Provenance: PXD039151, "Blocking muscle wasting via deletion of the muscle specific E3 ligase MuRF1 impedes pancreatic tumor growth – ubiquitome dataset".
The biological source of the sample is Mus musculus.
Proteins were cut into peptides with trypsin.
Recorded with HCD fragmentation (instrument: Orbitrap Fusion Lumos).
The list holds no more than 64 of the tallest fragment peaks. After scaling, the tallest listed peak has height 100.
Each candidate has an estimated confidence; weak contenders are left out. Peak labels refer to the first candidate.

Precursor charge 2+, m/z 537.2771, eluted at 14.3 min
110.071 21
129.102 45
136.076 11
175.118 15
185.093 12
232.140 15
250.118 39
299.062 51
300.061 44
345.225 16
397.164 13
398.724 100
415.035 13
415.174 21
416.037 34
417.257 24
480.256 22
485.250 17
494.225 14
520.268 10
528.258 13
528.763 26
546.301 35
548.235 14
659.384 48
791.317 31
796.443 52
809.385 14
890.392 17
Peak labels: imm. H 110.071 | imm. Y 136.076 | y1 175.118 | a2 250.118 | b3-18 397.164 | y5(2+) 398.724 | b3 415.174 | y2 417.257 | y6(2+) 480.256 | b4 528.258 | precursor-17(2+) 528.763 | y3 546.301 | y4 659.384 | y5 796.443
Best hit: NYHIEK[+114.0429]R
Estimated probability: 0.99
Formula: C46H72N16O14
Monoisotopic mass: 1072.5414 Da
Backbone bonds with an ion: 6 of 6
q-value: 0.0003
Organism: Mus musculus
Measured neutral mass: 1072.540 Da
Order taken from the database: none